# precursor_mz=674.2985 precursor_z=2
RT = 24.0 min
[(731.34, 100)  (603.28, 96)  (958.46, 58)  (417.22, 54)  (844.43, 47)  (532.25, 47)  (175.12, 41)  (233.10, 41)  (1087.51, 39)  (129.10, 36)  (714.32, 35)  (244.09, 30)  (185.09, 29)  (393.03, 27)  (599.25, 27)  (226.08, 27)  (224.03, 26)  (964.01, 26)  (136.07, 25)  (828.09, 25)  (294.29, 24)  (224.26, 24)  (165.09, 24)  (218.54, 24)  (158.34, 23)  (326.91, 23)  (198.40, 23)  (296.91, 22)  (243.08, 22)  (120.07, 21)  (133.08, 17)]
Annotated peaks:
y1 +R	175.12
y3 +NQ	417.22
y4 +D	532.25
y5 +A	603.28
y6 +Q	731.34
y7 +L	844.43
y8 +N	958.46
y9 +E	1087.51
b2-18	243.08
b5-18	599.25
a2	233.10
int. EN-18	226.08
int. EN	244.09
Peptide call: EMENLQADNQR
Probability: 99%
Calculated monoisotopic mass: 1346.5885 Da; Share of listed intensity explained: 58%; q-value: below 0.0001; Protein match: ATP synthase subunit b (atpF, A5FL32); Neutral mass: 1346.582 Da

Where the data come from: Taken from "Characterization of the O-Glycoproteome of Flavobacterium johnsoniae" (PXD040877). The sample material stems from Flavobacterium johnsoniae UW101. Sample conditions: strain: UW101; extract: SDS-PAGE gel bands, trypsin digest. Proteolytic enzyme: trypsin. Instrument = Orbitrap Fusion Lumos.